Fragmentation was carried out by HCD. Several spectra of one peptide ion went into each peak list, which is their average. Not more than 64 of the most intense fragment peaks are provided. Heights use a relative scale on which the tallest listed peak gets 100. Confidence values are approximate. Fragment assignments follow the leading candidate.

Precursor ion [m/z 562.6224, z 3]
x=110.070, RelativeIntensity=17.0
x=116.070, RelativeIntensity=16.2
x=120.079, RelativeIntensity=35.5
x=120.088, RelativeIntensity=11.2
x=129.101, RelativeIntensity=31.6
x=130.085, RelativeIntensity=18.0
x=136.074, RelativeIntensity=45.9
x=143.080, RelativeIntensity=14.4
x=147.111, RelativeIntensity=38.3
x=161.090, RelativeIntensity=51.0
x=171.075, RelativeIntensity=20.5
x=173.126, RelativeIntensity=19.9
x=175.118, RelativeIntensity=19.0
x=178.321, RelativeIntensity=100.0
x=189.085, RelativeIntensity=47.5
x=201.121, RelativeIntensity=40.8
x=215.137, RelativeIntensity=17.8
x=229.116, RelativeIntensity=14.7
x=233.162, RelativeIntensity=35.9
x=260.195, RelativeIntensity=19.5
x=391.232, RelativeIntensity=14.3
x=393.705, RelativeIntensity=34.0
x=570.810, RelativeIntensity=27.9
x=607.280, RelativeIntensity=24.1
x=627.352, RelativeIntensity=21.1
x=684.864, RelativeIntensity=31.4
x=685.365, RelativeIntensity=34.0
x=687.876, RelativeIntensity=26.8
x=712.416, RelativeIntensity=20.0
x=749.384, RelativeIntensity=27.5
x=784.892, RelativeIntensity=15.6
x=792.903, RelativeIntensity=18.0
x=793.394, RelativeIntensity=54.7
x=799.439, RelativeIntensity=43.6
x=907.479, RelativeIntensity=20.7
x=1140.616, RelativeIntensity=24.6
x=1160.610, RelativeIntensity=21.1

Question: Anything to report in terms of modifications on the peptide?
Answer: No, there is none to report.

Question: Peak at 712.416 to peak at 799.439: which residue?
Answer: Measured gap 87.023 versus residue mass 87.032: a match to serine (S).

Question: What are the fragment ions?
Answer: imm H 110.07, y1-H2O 129.10, y1-NH3 130.09, y1 147.11, a2 161.09, b2-H2O 171.08, internal LS-CO 173.13, b2 189.09, internal LS 201.12, internal DI 229.12, y2 260.20, y3 391.23, y10++ 570.81, y11++ 627.35, y12++ 684.86, y12++ M+1 685.37, y6 712.42, y13++ 749.38, y14++ 792.90, y7 799.44, y10 1140.62

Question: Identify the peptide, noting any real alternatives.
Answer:
* TSEDINNLSHALMLK | 99%

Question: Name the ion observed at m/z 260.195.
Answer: Ion: y2. m/z: 260.195. Corresponds to the last 2 residues (LK), charge 1+.

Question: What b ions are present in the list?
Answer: b2.

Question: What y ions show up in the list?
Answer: y1, y2, y3, y6, y7, y10, y11, y12, y13 and y14.

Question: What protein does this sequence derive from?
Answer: Adenylosuccinate lyase (purB, P0AB89), residues 122 to 136.